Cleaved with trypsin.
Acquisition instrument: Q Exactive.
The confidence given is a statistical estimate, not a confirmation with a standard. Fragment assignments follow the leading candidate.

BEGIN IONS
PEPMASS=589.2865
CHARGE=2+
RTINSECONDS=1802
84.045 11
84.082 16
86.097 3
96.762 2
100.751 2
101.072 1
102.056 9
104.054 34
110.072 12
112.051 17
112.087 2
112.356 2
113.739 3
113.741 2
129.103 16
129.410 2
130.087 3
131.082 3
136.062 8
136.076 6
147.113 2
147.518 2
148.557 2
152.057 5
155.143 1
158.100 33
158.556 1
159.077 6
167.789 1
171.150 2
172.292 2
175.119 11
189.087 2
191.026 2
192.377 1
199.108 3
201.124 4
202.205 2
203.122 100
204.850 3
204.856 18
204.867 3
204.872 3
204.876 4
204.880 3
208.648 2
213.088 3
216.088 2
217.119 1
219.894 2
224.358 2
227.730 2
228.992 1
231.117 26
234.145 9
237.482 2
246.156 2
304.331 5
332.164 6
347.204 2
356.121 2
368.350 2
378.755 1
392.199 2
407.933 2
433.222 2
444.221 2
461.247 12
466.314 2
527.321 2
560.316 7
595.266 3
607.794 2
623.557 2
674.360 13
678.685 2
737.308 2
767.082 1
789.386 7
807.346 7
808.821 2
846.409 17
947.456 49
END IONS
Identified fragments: a2 (203.12), y9 (947.46), Imm-M (104.05), b2 (231.12), y8 (846.41), y6 (674.36), y4 (461.25), y1 (175.12), y5 (560.32), y7 (789.39), b3 (332.16), TG internal (159.08), VT internal (201.12), TG-CO internal (131.08), y2 (246.16), Imm-R-NH3 (112.09), y4-NH3 (444.22), y3 (347.20)
Best candidate: MVTGDNVNTAR (prob. 99%)
Mods: none
Formula: C46H80N16O18S
Intensity explained: 53%
Bonds covered: 9 of 10
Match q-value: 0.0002
Precursor neutral mass: 1176.558 Da
Order not fixed by the main ion series: M1-V2